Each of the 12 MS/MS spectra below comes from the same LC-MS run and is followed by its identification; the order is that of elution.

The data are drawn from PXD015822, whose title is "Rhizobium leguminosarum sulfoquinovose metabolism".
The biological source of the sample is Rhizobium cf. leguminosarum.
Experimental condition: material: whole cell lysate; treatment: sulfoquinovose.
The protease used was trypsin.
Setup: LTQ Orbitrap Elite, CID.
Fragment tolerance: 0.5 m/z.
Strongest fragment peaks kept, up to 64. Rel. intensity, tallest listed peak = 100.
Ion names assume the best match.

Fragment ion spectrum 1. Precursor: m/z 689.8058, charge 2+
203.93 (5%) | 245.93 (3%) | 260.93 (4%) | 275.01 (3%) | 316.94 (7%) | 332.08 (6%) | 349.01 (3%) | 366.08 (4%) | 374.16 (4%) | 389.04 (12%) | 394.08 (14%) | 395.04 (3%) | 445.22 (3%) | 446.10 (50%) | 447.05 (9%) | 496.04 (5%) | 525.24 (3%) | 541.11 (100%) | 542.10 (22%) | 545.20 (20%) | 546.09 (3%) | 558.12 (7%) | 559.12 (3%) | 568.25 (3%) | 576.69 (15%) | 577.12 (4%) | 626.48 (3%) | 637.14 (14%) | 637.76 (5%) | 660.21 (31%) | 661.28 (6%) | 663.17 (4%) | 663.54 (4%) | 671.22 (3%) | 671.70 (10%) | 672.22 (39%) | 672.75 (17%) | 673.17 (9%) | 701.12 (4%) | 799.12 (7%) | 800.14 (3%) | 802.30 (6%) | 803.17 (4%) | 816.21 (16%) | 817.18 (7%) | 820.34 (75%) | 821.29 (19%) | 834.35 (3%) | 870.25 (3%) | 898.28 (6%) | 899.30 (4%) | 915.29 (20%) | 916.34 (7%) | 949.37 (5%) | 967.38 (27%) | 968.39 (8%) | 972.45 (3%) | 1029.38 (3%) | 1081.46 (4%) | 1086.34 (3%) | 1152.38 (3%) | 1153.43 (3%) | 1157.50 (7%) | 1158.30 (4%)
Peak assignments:
m/z 203.93: y2
m/z 275.01: y3
m/z 332.08: y4
m/z 389.04: y5
m/z 446.10: y6
m/z 545.20: y7
m/z 660.21: y8
m/z 820.34: y9
m/z 967.38: y10
m/z 1081.46: y11
m/z 1152.38: y12
m/z 576.69: y12^2
m/z 559.12: b5
m/z 834.35: b7
m/z 802.30: y9-H2O
m/z 949.37: y10-H2O
m/z 394.08: b4-H2O
m/z 701.12: b6-H2O
m/z 816.21: b7-H2O
m/z 915.29: b8-H2O
m/z 1029.38: b10-H2O
m/z 1086.34: b11-H2O
m/z 541.11: b5-H2O or y11^2
m/z 447.05: y6 isotope
m/z 546.09: y7 isotope
m/z 661.28: y8 isotope
m/z 821.29: y9 isotope
m/z 968.39: y10 isotope
Top hit: EPANFC(cam)DVGGGAGK
Confidence: 0.99
Molecular formula: C57H87N17O21S
Theoretical neutral mass: 1377.5983 Da
Explained intensity: 66%
Bonds covered: 11 of 13

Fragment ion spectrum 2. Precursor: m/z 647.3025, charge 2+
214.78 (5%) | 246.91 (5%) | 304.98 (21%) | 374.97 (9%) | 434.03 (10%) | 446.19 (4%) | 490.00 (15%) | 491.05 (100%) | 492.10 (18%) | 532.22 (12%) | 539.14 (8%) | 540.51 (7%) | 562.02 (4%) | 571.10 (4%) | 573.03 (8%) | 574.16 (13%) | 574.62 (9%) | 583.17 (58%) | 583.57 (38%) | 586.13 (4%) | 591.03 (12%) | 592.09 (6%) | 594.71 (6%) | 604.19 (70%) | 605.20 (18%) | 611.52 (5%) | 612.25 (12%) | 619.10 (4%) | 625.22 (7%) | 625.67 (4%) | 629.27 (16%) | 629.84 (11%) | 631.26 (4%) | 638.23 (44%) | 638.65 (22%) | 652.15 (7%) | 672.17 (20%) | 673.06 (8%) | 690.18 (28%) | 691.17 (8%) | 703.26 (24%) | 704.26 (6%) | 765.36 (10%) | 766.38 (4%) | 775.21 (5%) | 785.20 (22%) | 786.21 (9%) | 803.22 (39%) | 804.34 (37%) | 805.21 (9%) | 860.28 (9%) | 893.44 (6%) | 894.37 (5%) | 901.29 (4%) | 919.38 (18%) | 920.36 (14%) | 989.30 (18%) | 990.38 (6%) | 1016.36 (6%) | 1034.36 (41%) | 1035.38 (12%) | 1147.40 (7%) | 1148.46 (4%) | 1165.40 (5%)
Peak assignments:
m/z 304.98: y3
m/z 434.03: y4
m/z 491.05: y5
m/z 604.19: y6
m/z 703.26: y7
m/z 804.34: y8
m/z 919.38: y9
m/z 1034.36: y10
m/z 1165.40: y11
m/z 583.17: y11^2
m/z 374.97: b4
m/z 490.00: b5
m/z 591.03: b6
m/z 690.18: b7
m/z 803.22: b8
m/z 860.28: b9
m/z 989.30: b10
m/z 586.13: y6-H2O
m/z 901.29: y9-H2O
m/z 1016.36: y10-H2O
m/z 573.03: b6-H2O
m/z 672.17: b7-H2O
m/z 785.20: b8-H2O
m/z 775.21: a8
m/z 638.23: parent-H2O^2
m/z 492.10: y5 isotope
m/z 592.09: b6 isotope
m/z 605.20: y6 isotope
m/z 673.06: b7-H2O isotope
m/z 691.17: b7 isotope
m/z 704.26: y7 isotope
m/z 786.21: b8-H2O isotope
m/z 805.21: y8 isotope
m/z 920.36: y9 isotope
m/z 990.38: b10 isotope
m/z 1035.38: y10 isotope
Top hit: GAMDDTVIGEGTK
Confidence: 0.99
Molecular formula: C52H88N14O22S
Theoretical neutral mass: 1292.5918 Da
Explained intensity: 75%
Bonds covered: 9 of 12

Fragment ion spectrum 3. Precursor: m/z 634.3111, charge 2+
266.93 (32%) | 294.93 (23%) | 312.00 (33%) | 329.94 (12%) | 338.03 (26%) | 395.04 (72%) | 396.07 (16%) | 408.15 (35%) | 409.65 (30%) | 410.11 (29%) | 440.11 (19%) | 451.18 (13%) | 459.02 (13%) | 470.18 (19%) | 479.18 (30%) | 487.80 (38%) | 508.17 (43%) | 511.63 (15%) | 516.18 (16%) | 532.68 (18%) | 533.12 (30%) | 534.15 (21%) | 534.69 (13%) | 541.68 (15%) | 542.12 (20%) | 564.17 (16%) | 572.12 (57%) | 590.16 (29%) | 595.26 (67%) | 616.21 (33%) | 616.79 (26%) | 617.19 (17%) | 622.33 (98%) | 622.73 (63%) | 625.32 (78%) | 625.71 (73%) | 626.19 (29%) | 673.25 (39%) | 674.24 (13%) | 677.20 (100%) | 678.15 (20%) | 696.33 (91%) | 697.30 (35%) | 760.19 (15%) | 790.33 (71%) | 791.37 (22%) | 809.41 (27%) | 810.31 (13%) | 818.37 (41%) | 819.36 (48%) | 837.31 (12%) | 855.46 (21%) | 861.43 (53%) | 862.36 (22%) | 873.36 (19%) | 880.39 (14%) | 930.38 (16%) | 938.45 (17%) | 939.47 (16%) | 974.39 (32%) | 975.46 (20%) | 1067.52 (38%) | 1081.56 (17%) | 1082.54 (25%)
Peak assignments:
m/z 338.03: y2
m/z 395.04: y3
m/z 508.17: y4
m/z 595.26: y5
m/z 696.33: y6
m/z 809.41: y7
m/z 938.45: y8
m/z 1067.52: y9
m/z 329.94: b3
m/z 459.02: b4
m/z 572.12: b5
m/z 673.25: b6
m/z 760.19: b7
m/z 873.36: b8
m/z 930.38: b9
m/z 312.00: b3-H2O
m/z 855.46: b8-H2O
m/z 625.32: parent-H2O^2
m/z 396.07: y3 isotope
m/z 674.24: b6 isotope
m/z 697.30: y6 isotope
m/z 810.31: y7 isotope
Top hit: AEEELTSLGYR
Confidence: 0.99
Molecular formula: C54H86N14O21
Theoretical neutral mass: 1266.6092 Da
Explained intensity: 37%
Bonds covered: 8 of 10

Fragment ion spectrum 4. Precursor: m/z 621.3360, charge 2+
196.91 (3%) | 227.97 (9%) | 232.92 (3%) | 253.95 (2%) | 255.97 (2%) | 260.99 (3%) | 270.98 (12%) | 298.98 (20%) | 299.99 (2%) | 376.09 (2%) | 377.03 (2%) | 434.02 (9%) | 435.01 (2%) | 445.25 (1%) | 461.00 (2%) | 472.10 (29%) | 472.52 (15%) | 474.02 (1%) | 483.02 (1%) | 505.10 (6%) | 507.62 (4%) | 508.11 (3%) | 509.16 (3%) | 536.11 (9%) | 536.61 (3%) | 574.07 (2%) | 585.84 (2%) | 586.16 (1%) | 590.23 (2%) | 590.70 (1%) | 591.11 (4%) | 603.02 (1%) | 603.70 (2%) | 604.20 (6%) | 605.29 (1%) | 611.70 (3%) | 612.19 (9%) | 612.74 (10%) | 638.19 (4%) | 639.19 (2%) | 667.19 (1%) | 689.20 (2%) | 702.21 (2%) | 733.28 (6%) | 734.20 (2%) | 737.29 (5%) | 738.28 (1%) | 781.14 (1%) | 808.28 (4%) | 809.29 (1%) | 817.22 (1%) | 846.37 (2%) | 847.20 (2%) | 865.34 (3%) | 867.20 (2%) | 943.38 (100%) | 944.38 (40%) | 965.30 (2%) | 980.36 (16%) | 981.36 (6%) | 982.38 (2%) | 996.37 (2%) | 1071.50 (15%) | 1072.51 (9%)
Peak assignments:
m/z 377.03: y3
m/z 434.02: y4
m/z 505.10: y5
m/z 604.20: y6
m/z 733.28: y7
m/z 943.38: y9
m/z 472.10: y9^2
m/z 507.62: y10^2
m/z 1071.50: y11
m/z 536.11: y11^2
m/z 585.84: y12^2
m/z 227.97: b3
m/z 298.98: b4
m/z 509.16: b6
m/z 638.19: b7
m/z 737.29: b8
m/z 808.28: b9
m/z 865.34: b10
m/z 270.98: a4
m/z 612.19: parent-H2O^2
m/z 435.01: y4 isotope
m/z 605.29: y6 isotope
m/z 639.19: b7 isotope
m/z 734.20: y7 isotope
m/z 738.28: b8 isotope
m/z 809.29: b9 isotope
m/z 944.38: y9 isotope
m/z 1072.51: y11 isotope
Top hit: AVGAPIEVAGMAR
Confidence: 0.99
Molecular formula: C53H92N16O16S
Theoretical neutral mass: 1240.6598 Da
Explained intensity: 74%
Bonds covered: 9 of 12

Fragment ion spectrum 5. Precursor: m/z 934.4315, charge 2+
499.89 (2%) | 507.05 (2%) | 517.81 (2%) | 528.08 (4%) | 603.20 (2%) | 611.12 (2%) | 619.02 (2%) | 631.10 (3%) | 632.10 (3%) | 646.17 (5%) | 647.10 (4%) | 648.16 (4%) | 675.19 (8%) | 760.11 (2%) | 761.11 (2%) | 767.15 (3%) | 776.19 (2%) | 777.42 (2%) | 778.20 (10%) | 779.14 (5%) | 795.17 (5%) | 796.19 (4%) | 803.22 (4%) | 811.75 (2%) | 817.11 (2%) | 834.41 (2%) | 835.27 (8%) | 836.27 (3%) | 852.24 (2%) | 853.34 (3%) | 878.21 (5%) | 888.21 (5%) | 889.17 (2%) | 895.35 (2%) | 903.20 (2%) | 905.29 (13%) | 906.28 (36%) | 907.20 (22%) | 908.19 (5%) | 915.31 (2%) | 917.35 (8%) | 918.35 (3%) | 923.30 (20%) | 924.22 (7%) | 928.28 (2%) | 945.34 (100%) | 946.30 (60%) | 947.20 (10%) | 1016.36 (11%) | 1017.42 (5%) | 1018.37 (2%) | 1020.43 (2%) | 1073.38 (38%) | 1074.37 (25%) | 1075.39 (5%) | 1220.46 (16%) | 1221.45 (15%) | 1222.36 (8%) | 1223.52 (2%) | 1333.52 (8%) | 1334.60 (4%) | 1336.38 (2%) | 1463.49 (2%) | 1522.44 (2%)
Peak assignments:
m/z 646.17: y6
m/z 945.34: y9
m/z 1016.36: y10
m/z 1073.38: y11
m/z 1220.46: y12
m/z 1333.52: y13
m/z 648.16: b6
m/z 795.17: b7
m/z 852.24: b8
m/z 923.30: b9
m/z 1020.43: b10
m/z 1336.38: b13
m/z 631.10: b6-NH3
m/z 778.20: b7-NH3
m/z 835.27: b8-NH3
m/z 905.29: b9-H2O
m/z 507.05: a5
m/z 895.35: a9
m/z 906.28: y17^2 or b9-NH3
m/z 779.14: b7-NH3 isotope
m/z 836.27: b8-NH3 isotope
m/z 924.22: b9 isotope
m/z 946.30: y9 isotope
m/z 1017.42: y10 isotope
m/z 1074.37: y11 isotope
m/z 1221.45: y12 isotope
m/z 1334.60: y13 isotope
Top hit: GNYAELFGAPSDNNAATR
Confidence: 0.99
Molecular formula: C79H118N24O29
Theoretical neutral mass: 1866.8497 Da
Explained intensity: 74%
Bonds covered: 8 of 17

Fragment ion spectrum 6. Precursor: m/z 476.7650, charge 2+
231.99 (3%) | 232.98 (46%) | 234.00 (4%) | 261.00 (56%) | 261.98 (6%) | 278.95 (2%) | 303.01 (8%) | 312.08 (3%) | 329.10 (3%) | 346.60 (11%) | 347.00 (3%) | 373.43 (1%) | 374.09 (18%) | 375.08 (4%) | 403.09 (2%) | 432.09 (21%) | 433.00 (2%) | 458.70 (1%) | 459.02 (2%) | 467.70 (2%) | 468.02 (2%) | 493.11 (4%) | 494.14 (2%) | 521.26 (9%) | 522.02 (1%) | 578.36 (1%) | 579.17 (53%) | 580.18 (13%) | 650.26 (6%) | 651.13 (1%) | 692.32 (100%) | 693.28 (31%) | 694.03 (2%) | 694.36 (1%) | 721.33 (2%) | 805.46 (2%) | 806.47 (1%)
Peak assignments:
m/z 231.99: y2
m/z 303.01: y3
m/z 432.09: y4
m/z 579.17: y5
m/z 692.32: y6
m/z 346.60: y6^2
m/z 805.46: y7
m/z 261.00: b2
m/z 374.09: b3
m/z 521.26: b4
m/z 650.26: b5
m/z 721.33: b6
m/z 232.98: a2
m/z 493.11: a4
m/z 467.70: parent-H2O^2
m/z 375.08: b3 isotope
m/z 433.00: y4 isotope
m/z 580.18: y5 isotope
m/z 651.13: b5 isotope
m/z 693.28: y6 isotope
m/z 806.47: y7 isotope
Top hit: FLLFEAGR
Confidence: 0.99
Molecular formula: C46H69N11O11
Theoretical neutral mass: 951.5178 Da
Explained intensity: 91%
Bonds covered: 6 of 7

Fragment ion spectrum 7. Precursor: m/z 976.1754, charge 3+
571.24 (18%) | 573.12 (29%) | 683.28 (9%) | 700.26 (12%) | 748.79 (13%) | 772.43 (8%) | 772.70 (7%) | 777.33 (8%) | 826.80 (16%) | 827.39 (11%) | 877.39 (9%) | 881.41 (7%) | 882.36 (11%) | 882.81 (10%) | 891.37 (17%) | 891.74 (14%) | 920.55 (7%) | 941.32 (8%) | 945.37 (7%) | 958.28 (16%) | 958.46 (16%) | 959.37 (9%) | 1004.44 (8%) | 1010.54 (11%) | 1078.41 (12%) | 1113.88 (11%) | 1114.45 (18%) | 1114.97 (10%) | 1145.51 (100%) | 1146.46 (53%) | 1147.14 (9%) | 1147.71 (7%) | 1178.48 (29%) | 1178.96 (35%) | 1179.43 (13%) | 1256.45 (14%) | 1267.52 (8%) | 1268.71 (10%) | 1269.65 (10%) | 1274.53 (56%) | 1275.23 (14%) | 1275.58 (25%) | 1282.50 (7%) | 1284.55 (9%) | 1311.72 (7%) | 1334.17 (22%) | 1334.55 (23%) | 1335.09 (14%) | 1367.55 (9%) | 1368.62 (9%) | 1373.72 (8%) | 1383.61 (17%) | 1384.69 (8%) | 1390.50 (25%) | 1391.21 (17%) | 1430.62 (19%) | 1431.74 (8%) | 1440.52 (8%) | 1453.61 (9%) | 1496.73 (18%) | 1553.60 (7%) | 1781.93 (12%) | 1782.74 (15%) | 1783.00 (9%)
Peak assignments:
m/z 571.24: y5
m/z 700.26: y6
m/z 1145.51: y10
m/z 1274.53: y11
m/z 1373.72: y12
m/z 1430.62: y13
m/z 772.70: y14^2
m/z 1078.41: y20^2
m/z 881.41: y25^3
m/z 1383.61: b14
m/z 1496.73: b15
m/z 748.79: b15^2
m/z 777.33: b16^2
m/z 826.80: b17^2
m/z 1781.93: b18
m/z 891.37: b18^2
m/z 1004.44: b20^2
m/z 1114.45: b22^2
m/z 1178.96: b23^2
m/z 1284.55: b25^2
m/z 1334.55: b26^2
m/z 1390.50: b27^2
m/z 1256.45: y11-H2O
m/z 882.36: b18-H2O^2
m/z 683.28: y6-NH3 or b14-H2O^2
m/z 1146.46: y10 isotope
m/z 1384.69: b14 isotope
m/z 1431.74: y13 isotope
m/z 1782.74: b18 isotope
Top hit: IATAAESKPLSWGAIGVEPQGYEPDVLK
Confidence: 0.90
Molecular formula: C133H208N32O42
Theoretical neutral mass: 2925.5124 Da
Explained intensity: 58%
Bonds covered: 13 of 27

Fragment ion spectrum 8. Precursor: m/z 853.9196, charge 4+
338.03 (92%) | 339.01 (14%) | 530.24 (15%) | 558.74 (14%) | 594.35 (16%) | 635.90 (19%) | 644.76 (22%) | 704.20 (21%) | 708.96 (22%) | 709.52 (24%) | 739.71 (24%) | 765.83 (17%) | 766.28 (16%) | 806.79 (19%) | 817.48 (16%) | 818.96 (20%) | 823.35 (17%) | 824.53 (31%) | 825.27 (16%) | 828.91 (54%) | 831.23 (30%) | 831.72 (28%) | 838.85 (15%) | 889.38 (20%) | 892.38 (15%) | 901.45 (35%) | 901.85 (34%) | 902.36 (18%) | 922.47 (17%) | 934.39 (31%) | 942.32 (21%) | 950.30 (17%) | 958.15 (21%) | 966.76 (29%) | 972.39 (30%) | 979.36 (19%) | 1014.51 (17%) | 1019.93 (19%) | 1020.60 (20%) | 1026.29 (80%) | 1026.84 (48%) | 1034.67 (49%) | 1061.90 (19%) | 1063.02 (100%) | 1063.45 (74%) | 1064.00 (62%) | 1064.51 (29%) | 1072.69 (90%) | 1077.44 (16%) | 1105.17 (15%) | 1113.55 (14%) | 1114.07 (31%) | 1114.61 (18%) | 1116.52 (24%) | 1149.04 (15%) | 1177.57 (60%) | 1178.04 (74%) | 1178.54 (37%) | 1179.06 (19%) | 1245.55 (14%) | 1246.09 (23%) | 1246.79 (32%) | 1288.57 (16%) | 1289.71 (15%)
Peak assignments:
m/z 338.03: y2
m/z 892.38: y6
m/z 979.36: y7
m/z 1245.55: y9
m/z 765.83: y11^2
m/z 901.45: y14^2
m/z 958.15: y15^2
m/z 1014.51: y16^2
m/z 1063.02: y17^2
m/z 1113.55: y18^2
m/z 1178.04: y20^2
m/z 1246.09: y21^2
m/z 831.23: y21^3
m/z 934.39: y24^3
m/z 972.39: y25^3
m/z 823.35: b8
m/z 922.47: b9
m/z 530.24: b10^2
m/z 594.35: b12^2
m/z 1288.57: b13
m/z 644.76: b13^2
m/z 942.32: b19^2
m/z 558.74: b11^2 or y8^2
m/z 1116.52: y8 or b11
m/z 1149.04: y19^2 or b22^2
m/z 1289.71: b13 isotope
Top hit: TPNGENPLVHGATPILGVDVWEHSYYIDYR
Confidence: 0.99
Molecular formula: C156H226N40O47
Theoretical neutral mass: 3411.6524 Da
Explained intensity: 38%
Bonds covered: 15 of 29

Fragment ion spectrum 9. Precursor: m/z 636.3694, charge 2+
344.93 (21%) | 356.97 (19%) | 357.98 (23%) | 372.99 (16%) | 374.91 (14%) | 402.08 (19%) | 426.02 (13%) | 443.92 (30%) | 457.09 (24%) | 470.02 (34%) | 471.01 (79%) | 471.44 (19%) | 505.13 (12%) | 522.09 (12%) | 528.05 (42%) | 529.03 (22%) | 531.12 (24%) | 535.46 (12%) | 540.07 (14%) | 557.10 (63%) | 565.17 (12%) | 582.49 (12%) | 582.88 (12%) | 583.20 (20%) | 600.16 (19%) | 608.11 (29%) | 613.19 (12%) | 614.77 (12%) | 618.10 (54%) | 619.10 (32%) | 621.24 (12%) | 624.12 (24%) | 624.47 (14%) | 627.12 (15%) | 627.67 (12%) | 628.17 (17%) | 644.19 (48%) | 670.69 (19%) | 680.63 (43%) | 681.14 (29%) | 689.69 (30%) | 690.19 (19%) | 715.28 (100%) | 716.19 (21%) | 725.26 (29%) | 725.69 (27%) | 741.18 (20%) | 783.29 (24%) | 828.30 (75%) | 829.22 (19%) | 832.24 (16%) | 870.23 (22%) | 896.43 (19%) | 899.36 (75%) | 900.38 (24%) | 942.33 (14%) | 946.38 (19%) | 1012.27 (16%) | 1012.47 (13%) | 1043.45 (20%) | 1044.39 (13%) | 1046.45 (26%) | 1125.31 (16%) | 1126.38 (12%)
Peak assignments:
m/z 402.08: y4
m/z 531.12: y5
m/z 644.19: y6
m/z 715.28: y7
m/z 828.30: y8
m/z 899.36: y9
m/z 1046.45: y10
m/z 372.99: b4
m/z 443.92: b5
m/z 557.10: b6
m/z 628.17: b7
m/z 741.18: b8
m/z 870.23: b9
m/z 1012.27: b11
m/z 426.02: b5-H2O
m/z 344.93: a4
m/z 716.19: y7 isotope
m/z 829.22: y8 isotope
m/z 900.38: y9 isotope
Top hit: GPAFAIALEAALK
Confidence: 0.99
Molecular formula: C60H98N14O16
Theoretical neutral mass: 1270.7285 Da
Explained intensity: 40%
Bonds covered: 8 of 12

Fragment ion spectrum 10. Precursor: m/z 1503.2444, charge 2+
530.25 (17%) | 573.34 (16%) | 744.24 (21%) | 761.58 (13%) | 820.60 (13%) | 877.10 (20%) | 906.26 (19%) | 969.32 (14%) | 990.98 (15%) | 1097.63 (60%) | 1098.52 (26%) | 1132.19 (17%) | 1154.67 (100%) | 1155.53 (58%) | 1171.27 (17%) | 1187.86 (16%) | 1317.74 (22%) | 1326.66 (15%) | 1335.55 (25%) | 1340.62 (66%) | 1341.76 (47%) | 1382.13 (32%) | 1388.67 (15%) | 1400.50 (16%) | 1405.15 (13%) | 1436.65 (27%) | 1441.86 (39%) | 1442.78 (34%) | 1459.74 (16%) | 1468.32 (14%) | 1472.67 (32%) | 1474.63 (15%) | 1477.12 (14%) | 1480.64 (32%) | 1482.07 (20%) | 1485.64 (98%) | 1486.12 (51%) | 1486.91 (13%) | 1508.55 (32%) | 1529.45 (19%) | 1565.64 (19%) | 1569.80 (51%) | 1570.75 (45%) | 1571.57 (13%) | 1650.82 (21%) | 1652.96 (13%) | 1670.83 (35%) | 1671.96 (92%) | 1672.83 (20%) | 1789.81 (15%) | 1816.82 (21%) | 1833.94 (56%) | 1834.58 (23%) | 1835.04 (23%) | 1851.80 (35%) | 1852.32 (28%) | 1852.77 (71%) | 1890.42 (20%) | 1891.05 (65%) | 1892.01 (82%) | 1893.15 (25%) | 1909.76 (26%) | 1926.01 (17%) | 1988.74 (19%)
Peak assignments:
m/z 530.25: y4
m/z 1097.63: y10
m/z 1154.67: y11
m/z 1340.62: y12
m/z 1441.86: y13
m/z 1569.80: y15
m/z 1670.83: y16
m/z 1833.94: y17
m/z 1891.05: y18
m/z 1187.86: y22^2
m/z 1382.13: y26^2
m/z 1474.63: y27^2
m/z 1335.55: b12
m/z 1436.65: b13
m/z 1851.80: b17
m/z 1652.96: y16-H2O
m/z 1816.82: y17-NH3
m/z 969.32: b9-H2O
m/z 1155.53: y11 isotope
m/z 1341.76: y12 isotope
m/z 1442.78: y13 isotope
m/z 1570.75: y15 isotope
m/z 1892.01: y18 isotope
Top hit: GWETTGQQVQGYTAGTWGPSQAIALIER
Confidence: 0.90
Molecular formula: C133H201N37O43
Theoretical neutral mass: 3004.4679 Da
Explained intensity: 48%
Bonds covered: 12 of 27

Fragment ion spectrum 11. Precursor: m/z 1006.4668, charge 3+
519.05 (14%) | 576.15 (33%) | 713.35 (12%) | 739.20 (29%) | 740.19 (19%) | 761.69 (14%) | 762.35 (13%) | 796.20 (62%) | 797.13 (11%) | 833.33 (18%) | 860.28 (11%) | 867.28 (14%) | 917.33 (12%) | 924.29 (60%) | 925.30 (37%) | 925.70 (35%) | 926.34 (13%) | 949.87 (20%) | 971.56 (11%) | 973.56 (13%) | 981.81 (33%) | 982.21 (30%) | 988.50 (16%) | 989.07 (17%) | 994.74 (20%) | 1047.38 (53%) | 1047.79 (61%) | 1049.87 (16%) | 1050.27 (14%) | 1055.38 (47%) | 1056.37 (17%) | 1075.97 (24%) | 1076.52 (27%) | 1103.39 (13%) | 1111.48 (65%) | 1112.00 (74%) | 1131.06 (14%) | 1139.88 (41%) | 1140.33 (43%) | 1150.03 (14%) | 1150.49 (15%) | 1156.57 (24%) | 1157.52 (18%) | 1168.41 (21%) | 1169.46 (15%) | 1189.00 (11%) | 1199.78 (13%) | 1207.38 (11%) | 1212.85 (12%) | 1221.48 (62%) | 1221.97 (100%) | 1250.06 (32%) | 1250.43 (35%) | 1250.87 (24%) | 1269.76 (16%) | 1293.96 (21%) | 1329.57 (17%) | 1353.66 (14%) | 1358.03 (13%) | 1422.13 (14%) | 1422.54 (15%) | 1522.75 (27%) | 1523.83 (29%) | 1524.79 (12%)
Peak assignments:
m/z 519.05: y5
m/z 576.15: y6
m/z 739.20: y7
m/z 796.20: y8
m/z 867.28: y9
m/z 924.29: y10
m/z 1055.38: y11
m/z 1168.41: y12
m/z 1353.66: y14
m/z 762.35: y16^2
m/z 833.33: b15^2
m/z 925.70: b17^2
m/z 981.81: b18^2
m/z 1047.79: b19^2
m/z 1075.97: b20^2
m/z 1112.00: b21^2
m/z 1140.33: b22^2
m/z 1221.97: b23^2
m/z 1250.43: b24^2
m/z 1293.96: b25^2
m/z 1358.03: b27^2
m/z 1422.54: b28^2
m/z 1131.06: b22-H2O^2 or y23-NH3^2
m/z 797.13: y8 isotope
m/z 1056.37: y11 isotope
m/z 1169.46: y12 isotope
Top hit: NHMIIMPDADLDQAVNALMGAGYGSAGER
Confidence: 0.99
Molecular formula: C126H201N37O43S3
Theoretical neutral mass: 3016.3841 Da
Explained intensity: 50%
Bonds covered: 13 of 28

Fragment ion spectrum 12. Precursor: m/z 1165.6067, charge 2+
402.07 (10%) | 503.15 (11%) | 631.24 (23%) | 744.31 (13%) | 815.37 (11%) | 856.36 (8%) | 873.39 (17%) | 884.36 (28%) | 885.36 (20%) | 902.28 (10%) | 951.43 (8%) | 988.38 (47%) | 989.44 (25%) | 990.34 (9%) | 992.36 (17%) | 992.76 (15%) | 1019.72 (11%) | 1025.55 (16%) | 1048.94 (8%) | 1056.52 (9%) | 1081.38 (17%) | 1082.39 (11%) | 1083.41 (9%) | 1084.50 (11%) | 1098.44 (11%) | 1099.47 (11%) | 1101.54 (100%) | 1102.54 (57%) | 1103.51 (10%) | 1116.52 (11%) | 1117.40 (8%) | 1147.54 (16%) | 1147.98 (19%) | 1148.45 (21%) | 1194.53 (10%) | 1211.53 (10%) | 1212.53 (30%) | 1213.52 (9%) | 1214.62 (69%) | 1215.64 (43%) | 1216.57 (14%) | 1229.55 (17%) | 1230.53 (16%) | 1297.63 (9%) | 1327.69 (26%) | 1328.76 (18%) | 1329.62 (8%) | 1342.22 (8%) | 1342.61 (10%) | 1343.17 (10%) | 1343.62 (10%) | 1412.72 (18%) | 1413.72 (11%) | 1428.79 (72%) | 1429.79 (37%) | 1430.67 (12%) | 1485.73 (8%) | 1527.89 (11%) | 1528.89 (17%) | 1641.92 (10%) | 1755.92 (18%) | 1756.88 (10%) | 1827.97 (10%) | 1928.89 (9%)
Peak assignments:
m/z 402.07: y4
m/z 503.15: y5
m/z 631.24: y6
m/z 744.31: y7
m/z 873.39: y8
m/z 988.38: y9
m/z 1101.54: y10
m/z 1214.62: y11
m/z 1327.69: y12
m/z 1428.79: y13
m/z 1527.89: y14
m/z 1641.92: y15
m/z 1755.92: y16
m/z 902.28: b8
m/z 1116.52: b10
m/z 1229.55: b11
m/z 1342.61: b12
m/z 1827.97: b16
m/z 1928.89: b17
m/z 856.36: y8-NH3
m/z 1084.50: y10-NH3
m/z 884.36: b8-H2O
m/z 1098.44: b10-H2O
m/z 1211.53: b11-H2O
m/z 1212.53: b11-NH3
m/z 989.44: y9 isotope
m/z 1102.54: y10 isotope
m/z 1117.40: b10 isotope
m/z 1213.52: b11-NH3 isotope
m/z 1215.64: y11 isotope
m/z 1230.53: b11 isotope
m/z 1328.76: y12 isotope
m/z 1429.79: y13 isotope
m/z 1756.88: y16 isotope
Top hit: ELC(cam)TANNVTLILDEIQTGLGR
Confidence: 0.99
Molecular formula: C98H168N28O35S
Theoretical neutral mass: 2329.1948 Da
Explained intensity: 69%
Bonds covered: 13 of 20